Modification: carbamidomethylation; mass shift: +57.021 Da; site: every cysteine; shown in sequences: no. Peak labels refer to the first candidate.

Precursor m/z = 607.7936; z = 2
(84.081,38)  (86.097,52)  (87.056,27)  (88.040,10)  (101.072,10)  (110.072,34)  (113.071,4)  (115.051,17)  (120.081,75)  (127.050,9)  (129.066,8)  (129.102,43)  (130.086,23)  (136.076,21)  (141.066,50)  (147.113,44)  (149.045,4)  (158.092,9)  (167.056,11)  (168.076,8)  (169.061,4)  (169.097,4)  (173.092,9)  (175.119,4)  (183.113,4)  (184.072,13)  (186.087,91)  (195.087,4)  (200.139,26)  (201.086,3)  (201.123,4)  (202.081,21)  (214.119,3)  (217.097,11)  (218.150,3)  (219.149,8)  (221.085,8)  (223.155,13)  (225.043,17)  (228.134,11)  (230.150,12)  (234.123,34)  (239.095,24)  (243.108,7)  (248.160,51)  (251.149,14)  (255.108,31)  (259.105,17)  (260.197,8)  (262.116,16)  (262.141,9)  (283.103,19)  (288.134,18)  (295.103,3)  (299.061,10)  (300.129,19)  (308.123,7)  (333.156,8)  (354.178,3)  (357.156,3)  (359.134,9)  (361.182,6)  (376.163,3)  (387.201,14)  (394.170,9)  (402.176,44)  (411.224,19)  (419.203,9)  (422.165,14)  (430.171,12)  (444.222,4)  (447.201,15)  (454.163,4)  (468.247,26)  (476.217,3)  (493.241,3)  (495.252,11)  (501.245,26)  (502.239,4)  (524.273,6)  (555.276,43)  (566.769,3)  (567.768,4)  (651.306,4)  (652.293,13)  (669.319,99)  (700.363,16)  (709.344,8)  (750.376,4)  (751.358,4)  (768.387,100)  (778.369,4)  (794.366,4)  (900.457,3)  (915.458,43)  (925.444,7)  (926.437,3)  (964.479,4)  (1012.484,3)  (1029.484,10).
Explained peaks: 84.081 is imm(K-NH3) | 87.056 is a2+ | 101.072 is int. GA-CO | 115.051 is b2+ | 120.081 is imm(F) | 129.066 is int. GA | 129.102 is y1-H2O+ | 130.086 is y1-NH3+ | 136.076 is imm(Y) | 147.113 is y1+ | 158.092 is a3+ | 168.076 is b3-H2O+ | 184.072 is int. NS-H2O | 186.087 is b3+ | 202.081 is int. NS | 214.119 is int. VN | 230.150 is y2-H2O+ | 243.108 is int. GAN | 248.160 is y2+ | 259.105 is int. NSG | 283.103 is b4-NH3+ | 300.129 is b4+ | 308.123 is int. SGY | 333.156 is int. ANF | 411.224 is y3+ | 419.203 is a5+ | 422.165 is int. NSGY | 430.171 is b5-NH3+ | 447.201 is b5+ | 468.247 is y4+ | 555.276 is y5+ | 651.306 is y6-H2O+ | 652.293 is y6-NH3+ | 669.319 is y6+ | 750.376 is y7-H2O+ | 751.358 is y7-NH3+ | 768.387 is y7+ | 915.458 is y8+ | 1012.484 is y9-NH3+
Candidates: {"GGANFVNSGYTK": "almost certain, 99%"}
Modified residues: none
Molecular formula: C53H79N15O18
Monoisotopic mass: 1213.5728 Da
Precursor error: -0.1 ppm
Matched intensity: 59%
Backbone bonds with an ion: 10 of 11
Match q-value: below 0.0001
Precursor neutral mass: 1213.573 Da
Order not fixed by the main ion series: none

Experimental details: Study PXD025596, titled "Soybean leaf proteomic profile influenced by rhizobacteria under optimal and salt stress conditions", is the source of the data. In terms of species, the sample is from Glycine max. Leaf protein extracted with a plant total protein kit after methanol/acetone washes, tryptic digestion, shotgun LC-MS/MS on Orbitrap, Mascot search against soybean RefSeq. Conditions of this sample: material: leaf; setting: growth chamber, vermiculite; time: 28 days after planting. Digestion protease: trypsin. Spectrometer: Q Exactive HF.